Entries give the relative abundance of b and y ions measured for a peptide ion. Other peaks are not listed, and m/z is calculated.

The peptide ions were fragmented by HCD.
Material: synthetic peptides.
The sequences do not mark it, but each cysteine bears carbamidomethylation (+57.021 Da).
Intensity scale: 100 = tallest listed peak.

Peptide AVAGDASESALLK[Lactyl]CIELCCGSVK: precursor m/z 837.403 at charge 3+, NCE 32
171.113 (I=100.00) b2;
147.113 (I=64.70) y1;
972.463 (I=42.43) b11;
390.235 (I=41.60) y4;
242.150 (I=35.69) b3;
859.379 (I=35.55) b10;
1085.547 (I=27.32) b12;
414.198 (I=24.58) b5;
788.342 (I=23.61) b9;
246.181 (I=23.25) y2;
333.213 (I=20.06) y3;
485.235 (I=14.36) b6;
572.267 (I=13.21) b7;
1285.663 (I=10.53) b13;
643.335 (I=10.04) b13(2+);
701.310 (I=8.74) b8;
299.171 (I=4.68) b4;
905.449 (I=4.24) y15(2+);
275.636 (I=4.06) y5(2+);
723.351 (I=2.09) b14(2+);
533.257 (I=1.96) y9(2+);
613.272 (I=1.88) y10(2+);
550.265 (I=1.55) y5;
1060.987 (I=0.80) b19(2+)

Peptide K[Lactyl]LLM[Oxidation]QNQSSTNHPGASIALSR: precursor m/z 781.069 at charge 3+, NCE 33
871.500 (I=100.00) y9;
314.207 (I=32.69) b2;
427.292 (I=26.29) b3;
820.411 (I=21.50) y16(2+);
1014.500 (I=20.75) y19(2+);
957.958 (I=18.52) y18(2+);
884.440 (I=17.71) y17(2+);
699.360 (I=14.12) y14(2+);
774.447 (I=13.07) y8;
1008.559 (I=11.94) y10;
436.253 (I=11.62) y9(2+);
175.119 (I=10.91) y1;
1397.713 (I=7.93) y14;
763.390 (I=7.21) y15(2+);
446.272 (I=6.36) y4;
1122.601 (I=5.97) y11;
646.388 (I=5.43) y6;
574.327 (I=5.36) b4;
717.425 (I=5.00) y7;
1310.681 (I=4.50) y13;
262.151 (I=4.15) y2;
655.844 (I=3.91) y13(2+);
1223.649 (I=3.75) y12;
1071.042 (I=3.03) y20(2+);
1525.772 (I=2.68) y15;
375.235 (I=2.57) y3;
504.783 (I=2.40) y10(2+);
944.487 (I=2.37) b7;
612.328 (I=2.20) y12(2+);
559.356 (I=2.19) y5;
812.891 (I=2.13) b14(2+);
561.804 (I=1.97) y11(2+);
735.854 (I=1.19) b12(2+)

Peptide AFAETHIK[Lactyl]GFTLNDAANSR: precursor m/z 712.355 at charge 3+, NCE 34
747.338 (I=100.00) y7;
518.268 (I=68.85) y5;
633.295 (I=40.82) y6;
219.113 (I=36.16) b2;
1365.676 (I=35.50) y12;
860.422 (I=34.16) y8;
447.231 (I=29.47) y4;
175.119 (I=28.88) y1;
1165.560 (I=26.93) y11;
961.470 (I=23.84) y9;
970.499 (I=19.34) b8;
770.383 (I=17.69) b7;
1027.521 (I=16.44) b9;
657.299 (I=16.11) b6;
1174.589 (I=15.47) b10;
958.977 (I=13.89) y17(2+);
376.194 (I=11.40) y3;
809.399 (I=10.88) b14(2+);
262.151 (I=9.59) y2;
1275.637 (I=8.82) b11;
1478.760 (I=7.49) y13;
290.150 (I=7.13) b3;
923.458 (I=6.50) y16(2+);
638.322 (I=5.68) b11(2+);
1108.538 (I=4.94) y10;
808.413 (I=4.85) y14(2+);
481.239 (I=3.65) y9(2+);
419.193 (I=3.00) b4;
683.341 (I=2.71) y12(2+);
858.937 (I=2.55) y15(2+)

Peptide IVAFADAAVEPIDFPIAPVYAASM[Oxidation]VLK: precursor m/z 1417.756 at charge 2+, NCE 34
1094.591 (I=100.00) y10;
284.197 (I=78.37) b3;
759.404 (I=61.91) b8;
688.366 (I=59.72) b7;
1375.765 (I=53.22) y13;
1165.629 (I=46.41) y11;
213.160 (I=44.48) b2;
1847.998 (I=30.22) y17;
735.407 (I=26.66) y7;
617.329 (I=26.34) b6;
664.370 (I=23.57) y6;
1522.834 (I=21.17) y14;
858.472 (I=20.51) b9;
898.470 (I=19.36) y8;
593.333 (I=15.93) y5;
502.302 (I=15.73) b5;
431.265 (I=15.19) b4;
260.197 (I=8.11) y2

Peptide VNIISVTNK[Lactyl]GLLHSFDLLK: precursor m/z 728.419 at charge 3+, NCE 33
214.119 (I=100.00) b2;
1142.657 (I=27.03) y10;
327.203 (I=27.00) b3;
859.467 (I=17.08) y7;
872.486 (I=15.22) y15(2+);
779.435 (I=13.05) y13(2+);
722.408 (I=12.32) y6;
147.113 (I=11.95) y1;
972.551 (I=11.72) y8;
260.197 (I=9.14) y2;
373.281 (I=8.34) y3;
929.028 (I=7.15) y16(2+);
1342.773 (I=6.95) y11;
1557.864 (I=6.53) y13;
1456.816 (I=6.49) y12;
828.970 (I=5.40) y14(2+);
728.912 (I=5.01) y12(2+);
1085.635 (I=4.60) y9;
671.890 (I=3.96) y11(2+);
488.308 (I=3.74) y4;
635.376 (I=2.66) y5;
985.570 (I=1.54) y17(2+);
440.287 (I=1.51) b4;
1743.964 (I=1.49) y15;
1042.591 (I=1.19) y18(2+);
571.832 (I=0.93) y10(2+);
187.144 (I=0.84) y3(2+);
1656.932 (I=0.63) y14;
430.237 (I=0.62) y7(2+);
1324.783 (I=0.57) b12;
527.319 (I=0.54) b5

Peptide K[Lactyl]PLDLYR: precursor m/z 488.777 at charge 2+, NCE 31
776.430 (I=100.00) y6;
388.719 (I=44.07) y6(2+);
679.377 (I=39.99) y5;
566.293 (I=24.04) y4;
451.266 (I=23.18) y3;
175.119 (I=16.35) y1;
298.176 (I=8.52) b2;
411.260 (I=7.82) b3;
338.182 (I=7.20) y2;
526.287 (I=3.85) b4;
639.371 (I=1.48) b5

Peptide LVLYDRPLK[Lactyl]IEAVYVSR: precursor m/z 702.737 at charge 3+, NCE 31
947.525 (I=100.00) y15(2+);
213.160 (I=43.97) b2;
890.983 (I=36.50) y14(2+);
694.388 (I=15.17) y6;
809.452 (I=12.25) y13(2+);
524.283 (I=10.40) y4;
823.431 (I=10.21) y7;
997.060 (I=7.86) y16(2+);
623.351 (I=7.82) y5;
751.938 (I=7.29) y12(2+);
936.515 (I=6.67) y8;
175.119 (I=5.26) y1;
326.244 (I=5.12) b3;
1346.768 (I=2.69) y11;
262.151 (I=2.34) y2;
1170.688 (I=2.29) b9;
361.219 (I=1.70) y3;
760.435 (I=1.60) b6;
585.848 (I=1.49) b9(2+);
1136.631 (I=1.37) y9;
673.888 (I=1.34) y11(2+);
742.430 (I=1.29) b12(2+);
625.361 (I=0.90) y10(2+);
429.248 (I=0.78) b7(2+);
489.307 (I=0.75) b4;
642.390 (I=0.70) b10(2+);
970.572 (I=0.50) b8;
412.219 (I=0.49) y7(2+);
1483.852 (I=0.38) b12;
706.911 (I=0.32) b11(2+);
262.645 (I=0.25) y4(2+);
1283.772 (I=0.19) b10;
857.488 (I=0.17) b7;
873.495 (I=0.10) b14(2+)

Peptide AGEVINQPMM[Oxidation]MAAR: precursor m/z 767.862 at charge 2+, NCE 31
823.362 (I=100.00) y7;
258.108 (I=78.27) b3;
357.177 (I=64.79) b4;
1065.464 (I=43.65) y9;
175.119 (I=26.88) y1;
129.066 (I=26.81) b2;
1178.548 (I=25.66) y10;
951.421 (I=20.90) y8;
246.156 (I=10.84) y2;
448.234 (I=9.84) y4;
317.193 (I=9.52) y3;
712.362 (I=8.88) b7;
470.261 (I=8.75) b5;
595.269 (I=8.39) y5;
584.304 (I=7.49) b6;
726.310 (I=6.16) y6;
412.185 (I=3.86) y7(2+);
1277.616 (I=1.31) y11;
732.344 (I=1.20) y13(2+);
533.236 (I=0.56) y9(2+)

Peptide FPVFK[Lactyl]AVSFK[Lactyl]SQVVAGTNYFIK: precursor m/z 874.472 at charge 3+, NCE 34
1012.546 (I=100.00) y9;
913.478 (I=94.29) y8;
842.441 (I=73.29) y7;
861.487 (I=57.71) b7;
762.419 (I=41.04) b6;
147.113 (I=36.74) y1;
691.381 (I=34.79) b5;
1111.615 (I=33.40) y10;
1095.587 (I=32.96) b9;
948.519 (I=23.94) b8;
407.265 (I=21.81) y3;
260.197 (I=20.26) y2;
344.197 (I=19.41) b3;
1326.705 (I=16.17) y12;
245.128 (I=13.88) b2;
805.435 (I=13.49) b13(2+);
785.419 (I=13.35) y6;
570.329 (I=12.72) y4;
684.372 (I=11.57) y5;
491.265 (I=11.40) b4

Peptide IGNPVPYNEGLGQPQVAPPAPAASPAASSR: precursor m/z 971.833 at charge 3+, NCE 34
1179.612 (I=100.00) y13;
590.309 (I=78.03) y13(2+);
914.469 (I=39.67) y10;
1082.559 (I=26.46) y12;
1250.649 (I=17.42) y14;
481.277 (I=15.71) b5;
457.738 (I=15.23) y10(2+);
985.506 (I=10.66) y11;
175.119 (I=9.61) y1;
588.310 (I=9.28) y6;
1339.664 (I=8.49) b13;
675.342 (I=7.21) y7;
285.156 (I=6.82) b3;
382.208 (I=6.23) b4;
746.379 (I=6.04) y8;
1574.828 (I=5.11) y17;
817.416 (I=4.56) y9;
1349.717 (I=4.01) y15;
541.783 (I=3.64) y12(2+);
493.257 (I=2.33) y11(2+);
984.479 (I=1.81) b9;
1154.584 (I=1.69) b11;
1041.500 (I=1.67) b10;
420.220 (I=1.64) y4;
171.113 (I=1.62) b2;
855.436 (I=1.56) b8;
1211.605 (I=1.56) b12;
491.257 (I=1.04) y5;
349.183 (I=1.01) y3;
1663.844 (I=0.92) b16;
246.132 (I=0.69) y5(2+)

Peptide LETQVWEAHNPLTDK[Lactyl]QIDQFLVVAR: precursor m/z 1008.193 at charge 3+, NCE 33
947.531 (I=100.00) y8;
1060.615 (I=76.27) y9;
832.504 (I=53.37) y7;
1188.674 (I=45.34) y10;
345.224 (I=43.97) y3;
243.134 (I=42.41) b2;
444.293 (I=35.67) y4;
246.156 (I=31.37) y2;
704.445 (I=29.05) y6;
1208.569 (I=28.22) b10;
175.119 (I=25.46) y1;
557.377 (I=22.94) y5;
1815.001 (I=19.04) y15;
1604.864 (I=18.98) y13;
1503.817 (I=16.65) y12;
1388.790 (I=15.37) y11;
571.309 (I=12.94) b5;
472.240 (I=10.16) b4;
344.182 (I=9.22) b3;
1094.526 (I=8.69) b9;
1634.781 (I=8.65) b14;
1418.706 (I=8.31) b12;
1226.635 (I=6.75) y20(2+);
1305.622 (I=5.78) b11;
908.004 (I=5.00) y15(2+);
1519.754 (I=4.46) b13;
757.388 (I=4.44) b6;
886.430 (I=4.41) b7;
1929.044 (I=3.85) y16;
1276.169 (I=3.65) y21(2+);
1390.722 (I=3.52) y23(2+);
981.981 (I=3.17) b16(2+);
604.788 (I=3.17) b10(2+);
653.315 (I=2.37) b11(2+);
1033.555 (I=2.29) y17(2+);
1133.595 (I=2.15) y19(2+);
965.026 (I=1.93) y16(2+);
1069.074 (I=1.92) y18(2+);
917.952 (I=1.90) b15(2+);
817.894 (I=1.65) b14(2+)

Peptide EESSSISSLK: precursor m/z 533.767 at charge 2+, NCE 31
808.441 (I=100.00) y8;
434.261 (I=93.70) y4;
634.377 (I=84.86) y6;
147.113 (I=58.79) y1;
547.345 (I=49.54) y5;
721.409 (I=44.09) y7;
259.092 (I=34.38) b2;
347.229 (I=31.35) y3;
260.197 (I=22.81) y2;
361.208 (I=10.09) y7(2+);
469.245 (I=4.99) y9(2+);
937.484 (I=4.89) y9;
346.124 (I=3.65) b3;
404.724 (I=2.86) y8(2+);
720.305 (I=1.08) b7;
920.421 (I=0.32) b9

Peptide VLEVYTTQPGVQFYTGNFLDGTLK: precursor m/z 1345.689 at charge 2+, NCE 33
342.202 (I=100.00) b3;
533.293 (I=59.28) y5;
213.160 (I=51.71) b2;
418.266 (I=33.62) y4;
147.113 (I=31.96) y1;
441.271 (I=27.54) b4;
1756.891 (I=24.13) y16;
1065.557 (I=21.68) y10